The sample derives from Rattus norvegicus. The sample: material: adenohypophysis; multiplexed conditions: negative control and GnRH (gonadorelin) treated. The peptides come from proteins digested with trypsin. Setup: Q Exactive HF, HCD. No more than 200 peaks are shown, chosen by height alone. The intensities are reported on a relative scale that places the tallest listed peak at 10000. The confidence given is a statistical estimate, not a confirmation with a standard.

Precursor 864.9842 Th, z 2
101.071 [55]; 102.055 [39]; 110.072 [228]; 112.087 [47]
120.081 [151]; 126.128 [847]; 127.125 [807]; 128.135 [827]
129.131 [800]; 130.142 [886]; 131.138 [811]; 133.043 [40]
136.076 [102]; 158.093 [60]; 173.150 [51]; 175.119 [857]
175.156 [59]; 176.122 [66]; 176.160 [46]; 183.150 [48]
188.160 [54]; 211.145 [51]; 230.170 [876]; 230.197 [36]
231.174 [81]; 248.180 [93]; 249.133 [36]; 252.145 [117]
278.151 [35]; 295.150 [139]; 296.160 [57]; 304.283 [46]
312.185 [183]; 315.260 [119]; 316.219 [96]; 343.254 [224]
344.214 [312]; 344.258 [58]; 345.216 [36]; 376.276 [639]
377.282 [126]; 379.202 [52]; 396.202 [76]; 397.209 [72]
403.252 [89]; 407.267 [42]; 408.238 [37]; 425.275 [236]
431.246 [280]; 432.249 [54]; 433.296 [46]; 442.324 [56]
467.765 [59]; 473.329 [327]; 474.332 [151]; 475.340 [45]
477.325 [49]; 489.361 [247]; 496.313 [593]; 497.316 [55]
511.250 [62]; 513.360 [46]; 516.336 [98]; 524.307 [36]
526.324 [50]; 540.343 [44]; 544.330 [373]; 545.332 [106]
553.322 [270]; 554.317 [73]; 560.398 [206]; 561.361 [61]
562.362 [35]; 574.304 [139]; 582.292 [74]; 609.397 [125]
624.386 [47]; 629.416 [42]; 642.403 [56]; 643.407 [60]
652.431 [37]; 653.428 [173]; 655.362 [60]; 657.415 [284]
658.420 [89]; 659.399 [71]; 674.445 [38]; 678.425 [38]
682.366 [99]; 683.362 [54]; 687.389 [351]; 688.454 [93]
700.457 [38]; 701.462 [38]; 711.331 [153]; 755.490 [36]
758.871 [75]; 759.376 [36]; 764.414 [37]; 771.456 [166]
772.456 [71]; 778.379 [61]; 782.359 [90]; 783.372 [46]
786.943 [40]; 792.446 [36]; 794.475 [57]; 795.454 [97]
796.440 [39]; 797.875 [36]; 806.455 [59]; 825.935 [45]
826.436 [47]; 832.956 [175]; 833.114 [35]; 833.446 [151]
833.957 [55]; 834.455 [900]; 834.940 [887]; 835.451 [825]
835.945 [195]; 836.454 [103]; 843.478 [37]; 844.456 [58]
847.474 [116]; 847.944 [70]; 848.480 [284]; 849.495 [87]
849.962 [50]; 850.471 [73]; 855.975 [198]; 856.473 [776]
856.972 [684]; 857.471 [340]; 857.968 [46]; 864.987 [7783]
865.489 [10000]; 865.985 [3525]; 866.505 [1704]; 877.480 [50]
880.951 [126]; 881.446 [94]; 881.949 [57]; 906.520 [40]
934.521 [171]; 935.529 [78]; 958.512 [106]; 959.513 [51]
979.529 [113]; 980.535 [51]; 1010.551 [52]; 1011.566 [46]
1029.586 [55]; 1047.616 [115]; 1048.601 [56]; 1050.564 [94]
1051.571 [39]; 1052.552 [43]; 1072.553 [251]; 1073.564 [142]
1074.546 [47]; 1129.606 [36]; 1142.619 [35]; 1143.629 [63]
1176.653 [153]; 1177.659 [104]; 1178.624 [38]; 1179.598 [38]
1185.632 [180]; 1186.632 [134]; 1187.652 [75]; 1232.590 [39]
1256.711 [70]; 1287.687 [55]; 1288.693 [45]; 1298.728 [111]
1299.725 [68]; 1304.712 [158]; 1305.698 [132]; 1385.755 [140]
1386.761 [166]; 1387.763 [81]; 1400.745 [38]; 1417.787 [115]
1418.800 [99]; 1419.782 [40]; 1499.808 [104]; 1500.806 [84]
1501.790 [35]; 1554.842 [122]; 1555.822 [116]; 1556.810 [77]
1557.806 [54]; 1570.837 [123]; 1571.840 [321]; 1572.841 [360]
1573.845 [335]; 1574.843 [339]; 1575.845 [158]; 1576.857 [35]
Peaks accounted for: y_1 +R = 175.119, y_4 +QIH = 553.322, y_5 +E = 682.366, y_6 +L = 795.454, y_7 +Y = 958.512, y_8 +N = 1072.553, y_9 +I = 1185.632, y_10 +L = 1298.728, y_11 +S = 1385.755, b_1 +(tmt)-N = 344.214, b_2 +S = 431.246, b_3 +L = 544.330, b_4 +I = 657.415, b_5 +N = 771.456, b_6 +Y = 934.521, b_7 +L = 1047.616, b_8 +E = 1176.653, b_9 +Q = 1304.712, b_10 +I = 1417.787, b_11 +H = 1554.842, y_1-NH3 = 158.093, y_2-NH3 = 295.150, y_3-NH3 = 408.238, b_3-H2O = 526.324, b_7-H2O = 1029.586, b_9-NH3 = 1287.687, b_10-NH3 = 1400.745, a_1 = 316.219, a_2 = 403.252, a_3 = 516.336, a_4 = 629.416, a_6 = 906.520, precursor-H2O++ = 855.975, precursor-NH3++ = 856.473, precursor++ = 864.987, Q immonium = 101.071, E immonium = 102.055, H immonium = 110.072, R-NH3 immonium = 112.087, Y immonium = 136.076, intact tag = 230.170, reporter = 126.128, reporter = 127.125, reporter = 128.135, reporter = 129.131, reporter = 130.142, reporter = 131.138, y_1 iso1 = 176.122, intact tag iso1 = 231.174, b_1 iso1 = 345.216, b_2 iso1 = 432.249, b_3 iso1 = 545.332, b_4 iso1 = 658.420, b_5 iso1 = 772.456, precursor-NH3++ iso1 = 856.972, precursor-NH3++ iso2 = 857.471, precursor-NH3++ iso3 = 857.968, precursor++ iso1 = 865.489, precursor++ iso2 = 865.985, b_6 iso1 = 935.529, y_7 iso1 = 959.513, y_8 iso1 = 1073.564, b_8 iso1 = 1177.659, y_9 iso1 = 1186.632, b_9-NH3 iso1 = 1288.693, y_10 iso1 = 1299.725, y_11 iso1 = 1386.761, y_11 iso2 = 1387.763, b_10 iso1 = 1418.800
Suggested sequence: (tmt)-NSLINYLEQIHR
Estimated confidence: 0.99
PTMs: a TMT 6/10/11-plex tag on the N-terminus
Elemental formula: C74[13C]4H126N21[15N]O22
Intensity explained: 68%
Bonds covered: 11 of 11
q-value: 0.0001
Protein's organism: Rattus norvegicus
Order not shown by the fragments: none